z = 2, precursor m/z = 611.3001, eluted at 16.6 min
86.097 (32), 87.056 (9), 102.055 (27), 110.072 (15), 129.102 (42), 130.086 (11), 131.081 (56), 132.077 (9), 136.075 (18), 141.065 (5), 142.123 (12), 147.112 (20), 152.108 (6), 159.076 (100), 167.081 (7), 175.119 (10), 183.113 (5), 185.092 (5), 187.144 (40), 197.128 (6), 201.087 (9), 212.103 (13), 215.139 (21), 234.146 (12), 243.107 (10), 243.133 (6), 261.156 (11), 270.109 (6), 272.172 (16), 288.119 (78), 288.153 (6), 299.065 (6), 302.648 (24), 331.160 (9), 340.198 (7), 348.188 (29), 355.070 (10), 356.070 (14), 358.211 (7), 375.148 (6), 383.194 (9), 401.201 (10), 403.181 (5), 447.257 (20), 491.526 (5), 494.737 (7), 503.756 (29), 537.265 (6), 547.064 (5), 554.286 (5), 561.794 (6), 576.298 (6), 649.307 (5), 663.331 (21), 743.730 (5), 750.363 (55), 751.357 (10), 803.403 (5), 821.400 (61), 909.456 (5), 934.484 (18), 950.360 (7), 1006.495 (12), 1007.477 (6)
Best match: SAELASSEVNSK
Match probability: 99%
Mods: none; Chemical formula: C49H84N14O22; Calculated monoisotopic mass: 1220.5885 Da; Precursor error: -2.3 ppm; Matched intensity: 64%; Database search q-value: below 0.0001; Protein: Protein bicaudal D (EmuJ_001090250, A0A068YEG8); Position in protein: 327-338; Protein's organism: Echinococcus multilocularis; Neutral mass: 1220.586 Da; Order not fixed by the main ion series: S1-A2
Fragment matches:
86.097 32 immonium L/I
87.056 9 immonium N
102.055 27 immonium E
110.072 15 ?
129.102 42 y1-H2O
130.086 11 y1-NH3
131.081 56 a2
132.077 9 ?
136.075 18 ?
141.065 5 b2-H2O
142.123 12 ?
147.112 20 y1
152.108 6 ?
159.076 100 b2
167.081 7 ?
175.119 10 ?
183.113 5 ?
185.092 5 ?
187.144 40 ?
197.128 6 ?
201.087 9 AE internal
212.103 13 ?
215.139 21 EL-CO internal
234.146 12 y2
243.107 10 ?
243.133 6 EL internal
261.156 11 ?
270.109 6 b3-H2O
272.172 16 ?
288.119 78 b3
288.153 6 ?
299.065 6 ?
302.648 24 ?
331.160 9 y3-NH3
340.198 7 ?
348.188 29 y3
355.070 10 ?
356.070 14 ?
358.211 7 ?
375.148 6 ASSE internal
383.194 9 b4-H2O
401.201 10 b4
403.181 5 SSEV internal
447.257 20 y4
491.526 5 ?
494.737 7 ?
503.756 29 ?
537.265 6 ?
547.064 5 ?
554.286 5 ?
561.794 6 ?
576.298 6 y5
649.307 5 ?
663.331 21 y6
743.730 5 ?
750.363 55 y7
751.357 10 ?
803.403 5 ?
821.400 61 y8
909.456 5 ?
934.484 18 y9
950.360 7 ?
1006.495 12 ?
1007.477 6 ?

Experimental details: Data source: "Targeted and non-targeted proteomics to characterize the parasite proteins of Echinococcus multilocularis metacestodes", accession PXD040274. The analysed material came from Echinococcus multilocularis. Enzyme: trypsin. Fragmentation type: HCD.